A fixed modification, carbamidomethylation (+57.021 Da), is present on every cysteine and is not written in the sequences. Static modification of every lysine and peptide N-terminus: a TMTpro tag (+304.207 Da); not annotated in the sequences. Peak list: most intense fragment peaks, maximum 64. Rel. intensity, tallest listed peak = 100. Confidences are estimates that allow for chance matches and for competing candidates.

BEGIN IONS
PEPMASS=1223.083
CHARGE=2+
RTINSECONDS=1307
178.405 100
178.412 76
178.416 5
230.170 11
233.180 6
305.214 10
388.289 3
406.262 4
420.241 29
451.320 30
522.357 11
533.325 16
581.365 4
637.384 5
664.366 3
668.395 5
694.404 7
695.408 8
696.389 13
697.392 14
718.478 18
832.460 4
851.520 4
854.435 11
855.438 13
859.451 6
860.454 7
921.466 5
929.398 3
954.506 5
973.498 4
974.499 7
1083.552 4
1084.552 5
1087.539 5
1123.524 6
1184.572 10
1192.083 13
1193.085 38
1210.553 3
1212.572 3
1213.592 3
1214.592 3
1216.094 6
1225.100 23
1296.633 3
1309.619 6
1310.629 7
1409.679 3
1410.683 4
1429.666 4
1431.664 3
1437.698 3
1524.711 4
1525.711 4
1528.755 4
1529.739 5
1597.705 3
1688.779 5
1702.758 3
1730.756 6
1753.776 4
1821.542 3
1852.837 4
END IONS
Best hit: DIYYNNM(ox)EEVCGGEK - 99%
Molecular formula: C92[13C]14H163N21[15N]4O36S2
Matched intensity: 23%
Bond coverage: 10 of 14
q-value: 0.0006
Organism: Homo sapiens
Precursor neutral mass: 2444.151 Da
Order not shown by the fragments: M7-V10, G13-E14
Marked peaks: tag ion = 305.214; b1 = 420.241; y1 = 451.320; b2 = 533.325; y3 = 637.384; a3 = 668.395; y4 = 694.404; b3 = 696.389; y5 = 854.435; b4 = 859.451; b4+i = 860.454; b5 = 973.498; b6 = 1087.539

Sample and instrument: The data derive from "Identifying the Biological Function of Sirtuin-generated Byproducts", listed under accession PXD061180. Sample from Homo sapiens. Recorded for this sample: strain: HCT116; material: cell lysate; extract: soluble fraction after 48-58 °C heat gradient; multiplexed treatments: water control, O-acetyl-ADP-ribose, ADP-ribose, nicotinamide, NAD, AMP (1 mM each). Protein digestion was performed with trypsin. Instrument: Orbitrap Fusion Lumos (fragmentation by HCD).